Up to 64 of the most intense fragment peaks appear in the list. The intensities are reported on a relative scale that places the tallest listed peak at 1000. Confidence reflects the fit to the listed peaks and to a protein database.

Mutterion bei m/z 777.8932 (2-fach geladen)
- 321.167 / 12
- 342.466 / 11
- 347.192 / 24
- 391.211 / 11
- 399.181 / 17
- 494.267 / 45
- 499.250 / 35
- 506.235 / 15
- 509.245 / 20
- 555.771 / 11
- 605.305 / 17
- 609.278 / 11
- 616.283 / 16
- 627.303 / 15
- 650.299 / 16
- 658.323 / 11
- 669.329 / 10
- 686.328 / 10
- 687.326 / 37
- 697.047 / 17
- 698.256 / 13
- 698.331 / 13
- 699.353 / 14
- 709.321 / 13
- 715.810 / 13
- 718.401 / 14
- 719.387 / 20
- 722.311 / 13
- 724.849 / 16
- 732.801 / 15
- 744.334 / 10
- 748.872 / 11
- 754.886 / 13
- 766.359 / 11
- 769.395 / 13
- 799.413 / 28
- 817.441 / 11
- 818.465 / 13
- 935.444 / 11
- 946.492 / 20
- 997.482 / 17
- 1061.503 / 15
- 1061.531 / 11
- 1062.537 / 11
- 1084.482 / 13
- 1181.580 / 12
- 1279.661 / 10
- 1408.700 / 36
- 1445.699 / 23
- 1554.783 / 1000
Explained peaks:
* 1554.783 = prec
* 494.267 = y_4
* 1408.700 = b_12
* 347.192 = y_3
* 946.492 = b_8
* 605.305 = b_5
* 506.235 = b_4
* 718.401 = b_6
* 769.395 = prec-NH3²⁺
* 391.211 = b_3
* 609.278 = y_5
* 1062.537 = b_9 13C
* 817.441 = b_7
* 1061.531 = b_9
Putative peptide: YRADVLVEDFAEK
Certainty: 0.90
Other candidates: n/a
Modified residues: none; Precursor mass error: -0.5 ppm; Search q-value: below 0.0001; Source protein: Glycine--tRNA ligase (glyQS, A0A1M5RV21); Protein positions: 100-112; Organism: Flavobacterium johnsoniae

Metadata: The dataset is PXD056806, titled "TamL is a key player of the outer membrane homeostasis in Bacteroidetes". Species of origin: Flavobacterium johnsoniae. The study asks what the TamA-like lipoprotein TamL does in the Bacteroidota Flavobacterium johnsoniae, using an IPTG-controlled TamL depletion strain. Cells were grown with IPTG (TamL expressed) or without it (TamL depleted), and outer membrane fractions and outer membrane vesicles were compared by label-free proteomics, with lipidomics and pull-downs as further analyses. Sample details: medium: CYE medium. Protease used: trypsin. What were the spectra measured on? timsTOF Pro.